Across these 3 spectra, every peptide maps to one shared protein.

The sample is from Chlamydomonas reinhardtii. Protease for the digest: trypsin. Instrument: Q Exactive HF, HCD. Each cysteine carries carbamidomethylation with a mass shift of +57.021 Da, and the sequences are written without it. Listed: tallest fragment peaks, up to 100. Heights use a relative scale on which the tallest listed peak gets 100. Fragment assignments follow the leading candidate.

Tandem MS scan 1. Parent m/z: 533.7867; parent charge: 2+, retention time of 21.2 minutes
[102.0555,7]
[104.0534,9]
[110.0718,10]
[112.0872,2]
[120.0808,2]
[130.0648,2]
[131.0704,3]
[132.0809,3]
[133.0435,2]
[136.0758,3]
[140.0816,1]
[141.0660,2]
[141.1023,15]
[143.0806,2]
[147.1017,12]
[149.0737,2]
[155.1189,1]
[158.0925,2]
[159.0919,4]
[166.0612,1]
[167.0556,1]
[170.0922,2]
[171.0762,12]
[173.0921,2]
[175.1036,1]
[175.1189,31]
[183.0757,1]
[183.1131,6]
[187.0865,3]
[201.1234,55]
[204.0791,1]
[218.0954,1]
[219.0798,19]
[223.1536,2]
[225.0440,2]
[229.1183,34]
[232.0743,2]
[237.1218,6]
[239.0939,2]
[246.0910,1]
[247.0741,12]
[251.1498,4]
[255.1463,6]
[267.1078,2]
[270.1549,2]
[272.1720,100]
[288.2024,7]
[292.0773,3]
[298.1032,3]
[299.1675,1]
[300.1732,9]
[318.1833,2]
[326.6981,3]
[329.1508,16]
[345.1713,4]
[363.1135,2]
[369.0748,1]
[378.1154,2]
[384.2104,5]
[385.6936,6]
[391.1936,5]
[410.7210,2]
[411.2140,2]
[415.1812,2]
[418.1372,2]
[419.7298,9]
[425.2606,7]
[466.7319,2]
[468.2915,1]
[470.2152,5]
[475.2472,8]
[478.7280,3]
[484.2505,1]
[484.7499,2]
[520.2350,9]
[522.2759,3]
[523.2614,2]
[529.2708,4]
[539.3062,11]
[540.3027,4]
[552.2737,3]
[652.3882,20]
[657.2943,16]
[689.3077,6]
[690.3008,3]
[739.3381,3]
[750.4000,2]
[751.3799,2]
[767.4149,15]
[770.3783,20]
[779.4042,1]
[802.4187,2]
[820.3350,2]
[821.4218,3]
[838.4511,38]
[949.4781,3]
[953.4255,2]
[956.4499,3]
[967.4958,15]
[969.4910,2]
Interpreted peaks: [(175.1189, "y1 +R"), (288.2024, "y2 +L"), (425.2606, "y3 +H"), (539.3062, "y4 +N"), (270.1549, "y4²⁺"), (652.3882, "y5 +L"), (326.6981, "y5²⁺"), (767.4149, "y6 +D"), (384.2104, "y6²⁺"), (838.4511, "y7 +A"), (419.7298, "y7²⁺"), (967.4958, "y8 +E"), (484.2505, "y8²⁺"), (229.1183, "b2 +VE"), (415.1812, "b4 +AD"), (158.0925, "y1-NH3"), (522.2759, "y4-NH3"), (318.1833, "y5-NH3²⁺"), (821.4218, "y7-NH3"), (410.7210, "y7-H2O²⁺"), (411.2140, "y7-NH3²⁺"), (949.4781, "y8-H2O"), (475.2472, "y8-H2O²⁺"), (201.1234, "a2"), (223.1536, "int HL-CO"), (251.1498, "int HL"), (102.0555, "imm(E)"), (110.0718, "imm(H)"), (112.0872, "imm(R-NH3)"), (484.7499, "y8²⁺ 13C")]
Possible sequences:
* VEADLNHLR: almost certain

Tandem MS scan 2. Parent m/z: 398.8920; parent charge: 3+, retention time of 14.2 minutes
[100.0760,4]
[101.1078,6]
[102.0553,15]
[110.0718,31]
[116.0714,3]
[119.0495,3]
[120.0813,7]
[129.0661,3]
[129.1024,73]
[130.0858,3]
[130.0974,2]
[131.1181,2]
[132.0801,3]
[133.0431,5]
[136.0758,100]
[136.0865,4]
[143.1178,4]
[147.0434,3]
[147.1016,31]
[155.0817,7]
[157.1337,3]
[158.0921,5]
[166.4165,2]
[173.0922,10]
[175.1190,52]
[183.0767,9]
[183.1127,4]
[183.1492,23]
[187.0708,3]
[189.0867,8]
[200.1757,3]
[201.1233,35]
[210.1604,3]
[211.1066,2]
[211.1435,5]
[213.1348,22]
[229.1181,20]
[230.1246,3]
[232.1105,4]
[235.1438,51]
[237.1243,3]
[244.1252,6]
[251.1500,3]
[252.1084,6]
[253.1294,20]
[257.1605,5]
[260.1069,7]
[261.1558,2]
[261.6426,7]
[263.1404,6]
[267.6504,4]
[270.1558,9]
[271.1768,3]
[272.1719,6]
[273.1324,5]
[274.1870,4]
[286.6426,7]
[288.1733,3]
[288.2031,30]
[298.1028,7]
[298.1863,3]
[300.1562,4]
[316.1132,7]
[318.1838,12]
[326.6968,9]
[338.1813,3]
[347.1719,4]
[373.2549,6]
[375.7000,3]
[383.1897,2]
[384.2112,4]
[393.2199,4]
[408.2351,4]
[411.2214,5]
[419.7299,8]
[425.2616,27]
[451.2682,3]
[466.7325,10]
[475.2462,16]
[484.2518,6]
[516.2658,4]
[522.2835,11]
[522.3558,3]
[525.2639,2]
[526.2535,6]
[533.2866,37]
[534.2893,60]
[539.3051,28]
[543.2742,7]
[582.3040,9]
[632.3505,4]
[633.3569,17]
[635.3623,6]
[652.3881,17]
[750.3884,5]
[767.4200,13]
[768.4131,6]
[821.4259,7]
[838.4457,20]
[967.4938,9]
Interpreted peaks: [(175.1190, "y1 +R"), (288.2031, "y2 +L"), (425.2616, "y3 +H"), (213.1348, "y3²⁺"), (539.3051, "y4 +N"), (270.1558, "y4²⁺"), (652.3881, "y5 +L"), (326.6968, "y5²⁺"), (767.4200, "y6 +D"), (384.2112, "y6²⁺"), (838.4457, "y7 +A"), (419.7299, "y7²⁺"), (967.4938, "y8 +E"), (484.2518, "y8²⁺"), (543.2742, "b5"), (158.0921, "y1-NH3"), (271.1768, "y2-NH3"), (408.2351, "y3-NH3"), (522.2835, "y4-NH3"), (261.6426, "y4-NH3²⁺"), (635.3623, "y5-NH3"), (318.1838, "y5-NH3²⁺"), (750.3884, "y6-NH3"), (375.7000, "y6-NH3²⁺"), (821.4259, "y7-NH3"), (475.2462, "y8-H2O²⁺"), (210.1604, "b2-H2O"), (211.1435, "b2-NH3"), (411.2214, "b4-NH3"), (525.2639, "b5-H2O"), (526.2535, "b5-NH3"), (101.1078, "a1"), (200.1757, "a2"), (393.2199, "prec-NH3³⁺"), (298.1028, "int EAD-H2O"), (300.1562, "int VEA"), (316.1132, "int EAD"), (102.0553, "imm(E)"), (110.0718, "imm(H)")]
Possible sequences:
* KVEADLNHLR: almost certain

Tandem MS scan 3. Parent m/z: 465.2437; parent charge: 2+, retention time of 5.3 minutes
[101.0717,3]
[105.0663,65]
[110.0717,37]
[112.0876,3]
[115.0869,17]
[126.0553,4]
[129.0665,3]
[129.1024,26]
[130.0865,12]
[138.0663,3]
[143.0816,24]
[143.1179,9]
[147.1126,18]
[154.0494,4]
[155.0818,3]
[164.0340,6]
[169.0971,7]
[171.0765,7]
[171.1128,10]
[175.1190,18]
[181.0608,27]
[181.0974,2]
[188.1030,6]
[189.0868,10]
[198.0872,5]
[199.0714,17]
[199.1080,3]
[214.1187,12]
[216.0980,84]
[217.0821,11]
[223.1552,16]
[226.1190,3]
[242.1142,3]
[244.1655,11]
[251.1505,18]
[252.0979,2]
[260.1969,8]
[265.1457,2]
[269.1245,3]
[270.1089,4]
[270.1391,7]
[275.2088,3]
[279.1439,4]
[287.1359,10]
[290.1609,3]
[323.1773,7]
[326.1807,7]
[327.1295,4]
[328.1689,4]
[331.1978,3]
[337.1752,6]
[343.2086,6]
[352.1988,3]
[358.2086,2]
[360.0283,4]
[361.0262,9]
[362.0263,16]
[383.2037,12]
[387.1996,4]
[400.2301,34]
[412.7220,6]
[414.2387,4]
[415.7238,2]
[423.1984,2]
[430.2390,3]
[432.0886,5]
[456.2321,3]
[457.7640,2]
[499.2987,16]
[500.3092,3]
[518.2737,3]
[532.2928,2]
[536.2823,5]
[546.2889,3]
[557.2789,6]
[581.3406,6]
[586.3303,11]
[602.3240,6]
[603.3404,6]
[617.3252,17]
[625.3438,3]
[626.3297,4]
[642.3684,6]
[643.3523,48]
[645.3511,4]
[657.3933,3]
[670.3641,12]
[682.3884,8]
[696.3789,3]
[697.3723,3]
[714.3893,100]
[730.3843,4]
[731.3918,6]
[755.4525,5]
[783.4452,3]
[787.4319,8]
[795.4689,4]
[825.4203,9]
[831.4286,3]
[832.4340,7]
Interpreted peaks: [(175.1190, "y1 +R"), (343.2086, "y3 +PA"), (400.2301, "y4 +G"), (499.2987, "y5 +V"), (586.3303, "y6 +S"), (643.3523, "y7 +G"), (714.3893, "y8 +A"), (216.0980, "b2 +SQ"), (287.1359, "b3 +A"), (326.1807, "y3-NH3"), (383.2037, "y4-NH3"), (625.3438, "y7-H2O"), (626.3297, "y7-NH3"), (696.3789, "y8-H2O"), (825.4203, "y9-NH3"), (412.7220, "y9-H2O²⁺"), (198.0872, "b2-H2O"), (199.0714, "b2-NH3"), (269.1245, "b3-H2O"), (270.1089, "b3-NH3"), (327.1295, "b4-NH3"), (188.1030, "a2"), (129.0665, "int AG"), (155.0818, "int GP"), (169.0971, "int PA"), (226.1190, "int GPA"), (101.0717, "imm(Q)"), (112.0876, "imm(R-NH3)")]
Possible sequences:
* SQAGSVGPAR: almost certain

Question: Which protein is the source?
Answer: Uncharacterized protein (CHLRE_15g637050v5, A8JEB9).

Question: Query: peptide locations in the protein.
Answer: SQAGSVGPAR (65-74), KVEADLNHLR (108-117), VEADLNHLR (109-117).

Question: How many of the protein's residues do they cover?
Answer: The coverage comes to 20 of 122 residues, or 16%.